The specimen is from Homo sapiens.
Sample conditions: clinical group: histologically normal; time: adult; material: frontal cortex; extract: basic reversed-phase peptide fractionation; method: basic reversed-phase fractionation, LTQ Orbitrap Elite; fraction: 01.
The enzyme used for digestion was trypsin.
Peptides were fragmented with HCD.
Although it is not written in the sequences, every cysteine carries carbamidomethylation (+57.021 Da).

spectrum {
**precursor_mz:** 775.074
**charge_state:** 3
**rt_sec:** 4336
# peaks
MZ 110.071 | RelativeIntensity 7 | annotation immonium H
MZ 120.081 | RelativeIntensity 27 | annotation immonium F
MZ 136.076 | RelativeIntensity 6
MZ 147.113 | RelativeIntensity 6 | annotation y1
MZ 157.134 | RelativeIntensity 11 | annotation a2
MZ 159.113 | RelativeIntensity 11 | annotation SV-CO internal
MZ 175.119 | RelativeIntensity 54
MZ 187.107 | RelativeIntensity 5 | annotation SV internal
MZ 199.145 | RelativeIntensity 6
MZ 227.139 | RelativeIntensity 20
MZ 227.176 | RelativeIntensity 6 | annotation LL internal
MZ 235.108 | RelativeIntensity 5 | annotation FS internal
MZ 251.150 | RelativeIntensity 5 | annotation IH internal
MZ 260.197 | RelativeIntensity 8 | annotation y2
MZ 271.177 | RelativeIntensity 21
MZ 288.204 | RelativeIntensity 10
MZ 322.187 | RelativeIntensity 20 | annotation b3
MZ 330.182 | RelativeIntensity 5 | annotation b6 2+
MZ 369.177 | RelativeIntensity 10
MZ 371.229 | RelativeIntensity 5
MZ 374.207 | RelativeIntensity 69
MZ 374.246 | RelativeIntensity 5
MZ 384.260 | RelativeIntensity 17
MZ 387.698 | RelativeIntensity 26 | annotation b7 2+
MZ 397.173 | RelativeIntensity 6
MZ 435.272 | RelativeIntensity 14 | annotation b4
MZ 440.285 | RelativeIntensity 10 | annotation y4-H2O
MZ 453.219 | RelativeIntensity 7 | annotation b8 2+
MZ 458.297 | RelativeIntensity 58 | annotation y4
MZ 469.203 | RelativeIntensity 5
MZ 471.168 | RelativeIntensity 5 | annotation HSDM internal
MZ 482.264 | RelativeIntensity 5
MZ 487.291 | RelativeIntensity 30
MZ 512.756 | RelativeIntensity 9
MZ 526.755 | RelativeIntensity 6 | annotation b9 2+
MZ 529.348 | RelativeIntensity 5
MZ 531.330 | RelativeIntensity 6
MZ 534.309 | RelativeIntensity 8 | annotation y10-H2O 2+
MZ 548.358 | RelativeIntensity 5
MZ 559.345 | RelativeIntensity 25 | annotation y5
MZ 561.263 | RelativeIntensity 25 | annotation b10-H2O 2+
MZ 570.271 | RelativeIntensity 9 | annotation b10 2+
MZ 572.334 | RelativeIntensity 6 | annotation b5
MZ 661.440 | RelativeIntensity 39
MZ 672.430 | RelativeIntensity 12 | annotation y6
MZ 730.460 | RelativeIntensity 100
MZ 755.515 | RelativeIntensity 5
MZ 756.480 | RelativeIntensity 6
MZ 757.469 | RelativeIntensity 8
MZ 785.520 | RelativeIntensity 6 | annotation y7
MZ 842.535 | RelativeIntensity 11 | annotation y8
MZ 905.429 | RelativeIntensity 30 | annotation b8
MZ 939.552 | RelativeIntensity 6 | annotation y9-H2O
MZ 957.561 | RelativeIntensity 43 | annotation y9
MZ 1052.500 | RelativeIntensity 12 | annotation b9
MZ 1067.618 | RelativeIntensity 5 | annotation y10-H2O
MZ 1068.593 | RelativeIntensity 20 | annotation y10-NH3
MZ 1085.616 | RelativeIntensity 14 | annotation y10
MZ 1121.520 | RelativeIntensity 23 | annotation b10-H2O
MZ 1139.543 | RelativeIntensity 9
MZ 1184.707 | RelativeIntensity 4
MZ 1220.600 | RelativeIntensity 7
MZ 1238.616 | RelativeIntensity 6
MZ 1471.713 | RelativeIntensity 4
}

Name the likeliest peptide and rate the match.
AIHIHSDMFSVQN(deam)GLLTPTLK 99%

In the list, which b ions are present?
b3, b4, b5, b6, b7, b8, b9 and b10.

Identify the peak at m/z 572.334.
m/z: 572.334 | Ion: b5 | Description: the first 5 residues (AIHIH), charge 1+

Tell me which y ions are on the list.
y1, y2, y4, y5, y6, y7, y8, y9 and y10.